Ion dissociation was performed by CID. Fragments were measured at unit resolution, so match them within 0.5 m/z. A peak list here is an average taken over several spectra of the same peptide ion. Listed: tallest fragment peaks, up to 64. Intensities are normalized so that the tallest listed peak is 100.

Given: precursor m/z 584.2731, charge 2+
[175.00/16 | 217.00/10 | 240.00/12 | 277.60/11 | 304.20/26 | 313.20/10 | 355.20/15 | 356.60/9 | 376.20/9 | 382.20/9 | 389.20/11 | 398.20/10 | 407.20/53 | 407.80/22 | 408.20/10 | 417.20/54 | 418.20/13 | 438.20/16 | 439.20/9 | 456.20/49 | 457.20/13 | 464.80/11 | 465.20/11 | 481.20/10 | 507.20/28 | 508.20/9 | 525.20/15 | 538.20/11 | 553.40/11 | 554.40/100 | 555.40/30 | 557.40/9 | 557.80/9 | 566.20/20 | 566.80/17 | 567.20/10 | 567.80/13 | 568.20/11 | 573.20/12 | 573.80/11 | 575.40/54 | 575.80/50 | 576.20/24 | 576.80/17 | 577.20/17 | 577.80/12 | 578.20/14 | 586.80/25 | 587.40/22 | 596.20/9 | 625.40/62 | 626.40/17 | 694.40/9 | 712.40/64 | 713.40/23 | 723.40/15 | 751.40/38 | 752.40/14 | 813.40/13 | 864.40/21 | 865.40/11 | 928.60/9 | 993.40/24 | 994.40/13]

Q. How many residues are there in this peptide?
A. It contains 10 residues.

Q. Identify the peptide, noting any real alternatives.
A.
  E[-18.0106]QDTSAHLER (0.99)

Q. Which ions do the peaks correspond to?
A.
m/z 175.00: y1
m/z 240.00: b2
m/z 304.20: y2
m/z 313.20: y5²⁺
m/z 355.20: b3
m/z 407.20: y7²⁺
m/z 417.20: y3
m/z 418.20: y3 iso1
m/z 438.20: b4-H2O
m/z 456.20: b4
m/z 457.20: b4 iso1
m/z 464.80: y8²⁺
m/z 525.20: b5-H2O
m/z 554.40: y4
m/z 555.40: y4 iso1
m/z 575.40: precursor-H2O²⁺
m/z 596.20: b6-H2O
m/z 625.40: y5
m/z 626.40: y5 iso1
m/z 694.40: y6-H2O
m/z 712.40: y6
m/z 713.40: y6 iso1
m/z 751.40: b7
m/z 752.40: b7 iso1
m/z 813.40: y7
m/z 864.40: b8
m/z 865.40: b8 iso1
m/z 928.60: y8
m/z 993.40: b9
m/z 994.40: b9 iso1

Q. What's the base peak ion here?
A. mz=554.40; ion=y4; description=the last 4 residues (HLER), charge 1+